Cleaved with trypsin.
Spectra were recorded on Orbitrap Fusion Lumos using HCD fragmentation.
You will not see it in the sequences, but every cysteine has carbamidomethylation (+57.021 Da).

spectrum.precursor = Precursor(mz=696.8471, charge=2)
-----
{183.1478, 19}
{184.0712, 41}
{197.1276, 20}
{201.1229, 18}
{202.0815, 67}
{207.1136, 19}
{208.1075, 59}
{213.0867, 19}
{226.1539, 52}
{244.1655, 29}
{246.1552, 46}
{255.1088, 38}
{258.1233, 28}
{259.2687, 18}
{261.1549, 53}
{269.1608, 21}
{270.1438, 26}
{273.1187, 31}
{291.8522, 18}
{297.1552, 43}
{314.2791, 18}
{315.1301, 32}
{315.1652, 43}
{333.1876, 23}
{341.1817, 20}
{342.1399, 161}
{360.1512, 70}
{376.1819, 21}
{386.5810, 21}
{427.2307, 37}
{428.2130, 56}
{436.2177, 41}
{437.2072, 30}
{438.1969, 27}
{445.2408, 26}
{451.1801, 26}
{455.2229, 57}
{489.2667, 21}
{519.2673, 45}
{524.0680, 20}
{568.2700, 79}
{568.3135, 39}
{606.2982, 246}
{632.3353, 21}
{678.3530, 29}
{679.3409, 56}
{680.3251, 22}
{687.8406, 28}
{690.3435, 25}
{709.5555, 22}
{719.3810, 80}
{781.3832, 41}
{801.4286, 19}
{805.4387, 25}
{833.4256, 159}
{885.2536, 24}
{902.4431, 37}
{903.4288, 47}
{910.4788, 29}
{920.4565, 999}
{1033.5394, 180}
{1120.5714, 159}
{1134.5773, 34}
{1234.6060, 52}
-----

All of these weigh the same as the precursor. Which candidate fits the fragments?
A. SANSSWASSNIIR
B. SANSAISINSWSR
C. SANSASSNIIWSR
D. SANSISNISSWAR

Candidate D, SANSISNISSWAR. Ion types: b and y; matched: 5 for A, 5 for B, 5 for C and 11 for D.

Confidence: 0.99
Peak labels:
184.07  NS-H2O internal
201.12  SI internal
202.08  NS internal
246.16  y(2)
255.11  b(3)-H2O
258.12  WA internal
273.12  b(3)
297.16  NSI-H2O internal
315.17  NSI internal
342.14  b(4)-H2O
360.15  b(4)
455.22  b(5)-H2O
519.27  y(4)
606.30  y(5)
687.84  precursor-H2O^2
719.38  y(6)
833.43  y(7)
902.44  y(8)-H2O
903.43  y(8)-NH3
920.46  y(8)
1033.54  y(9)
1120.57  y(10)
1234.61  y(11)